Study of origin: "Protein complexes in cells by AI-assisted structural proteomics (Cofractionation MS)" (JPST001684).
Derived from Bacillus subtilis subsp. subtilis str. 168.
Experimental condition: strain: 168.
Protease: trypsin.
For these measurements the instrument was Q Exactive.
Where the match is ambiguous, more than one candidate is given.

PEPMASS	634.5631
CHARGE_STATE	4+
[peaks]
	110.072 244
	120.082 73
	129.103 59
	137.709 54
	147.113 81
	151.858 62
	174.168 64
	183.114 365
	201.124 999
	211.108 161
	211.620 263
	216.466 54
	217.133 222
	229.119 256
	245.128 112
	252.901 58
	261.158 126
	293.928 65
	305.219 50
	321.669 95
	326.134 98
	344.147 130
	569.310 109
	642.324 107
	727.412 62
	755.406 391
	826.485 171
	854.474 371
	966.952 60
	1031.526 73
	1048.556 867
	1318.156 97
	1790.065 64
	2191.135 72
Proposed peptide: EVDLDLNFGHAYDVQHIFQFK [0.90]
Mods: none; Chemical formula: C118H167N29O34; Precursor mass error: +0.1 ppm; Share of listed intensity explained: 36%; From protein: Uncharacterized protein YvlB (yvlB, O34628); Location: 83-103; Protein's organism: Bacillus subtilis; Order taken from the database: E1-V2, L4-I17, F18-F20
Annotation: 147.113 is y1, 569.310 is y4, 229.119 is b2, 344.147 is b3, 129.103 is y1-H2O, 211.108 is b2-H2O, 326.134 is b3-H2O, 201.124 is a2, 110.072 is H immonium, 120.082 is F immonium